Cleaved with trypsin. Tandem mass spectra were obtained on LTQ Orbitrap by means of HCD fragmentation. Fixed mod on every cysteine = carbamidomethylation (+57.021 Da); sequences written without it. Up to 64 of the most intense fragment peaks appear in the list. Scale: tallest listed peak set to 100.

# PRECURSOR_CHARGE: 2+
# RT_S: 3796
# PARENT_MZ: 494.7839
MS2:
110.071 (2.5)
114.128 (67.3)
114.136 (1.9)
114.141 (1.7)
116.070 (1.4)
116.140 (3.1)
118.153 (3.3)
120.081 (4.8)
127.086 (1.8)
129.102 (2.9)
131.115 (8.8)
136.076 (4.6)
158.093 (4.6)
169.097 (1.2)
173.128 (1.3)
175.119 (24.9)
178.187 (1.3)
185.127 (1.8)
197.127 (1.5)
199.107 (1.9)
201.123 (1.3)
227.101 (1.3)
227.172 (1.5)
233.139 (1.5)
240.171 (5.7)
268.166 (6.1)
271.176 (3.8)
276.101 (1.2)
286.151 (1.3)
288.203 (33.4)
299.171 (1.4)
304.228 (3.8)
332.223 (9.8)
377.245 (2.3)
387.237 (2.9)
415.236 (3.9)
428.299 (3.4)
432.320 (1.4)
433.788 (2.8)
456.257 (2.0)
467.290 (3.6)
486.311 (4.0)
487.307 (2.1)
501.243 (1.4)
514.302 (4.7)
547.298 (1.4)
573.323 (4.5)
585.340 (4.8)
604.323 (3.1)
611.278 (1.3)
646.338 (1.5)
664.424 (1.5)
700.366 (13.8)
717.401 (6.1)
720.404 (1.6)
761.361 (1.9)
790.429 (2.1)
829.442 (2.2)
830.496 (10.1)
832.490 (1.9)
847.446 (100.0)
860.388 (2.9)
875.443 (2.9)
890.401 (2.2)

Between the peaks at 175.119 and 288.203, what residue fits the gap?
Observed 113.084, residue mass 113.084, matched to leucine or isoleucine (L/I).

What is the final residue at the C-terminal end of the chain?
The residue is arginine (R).

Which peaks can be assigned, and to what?
175.119	y1 +R
288.203	y2 +L
790.429	y7
847.446	y8 +G
158.093	y1-NH3
271.176	y2-NH3
456.257	y4-NH3
829.442	y8-H2O
114.128	a1
185.127	internal AL
276.101	internal GMS
299.171	internal NAL

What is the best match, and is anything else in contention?
(+28.03)-IGMSVNALR [90%]

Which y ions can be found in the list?
y1, y2, y7 and y8.

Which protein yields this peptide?
Transcription elongation factor A protein 1 (Tcea1, P10711), residues 46 to 54.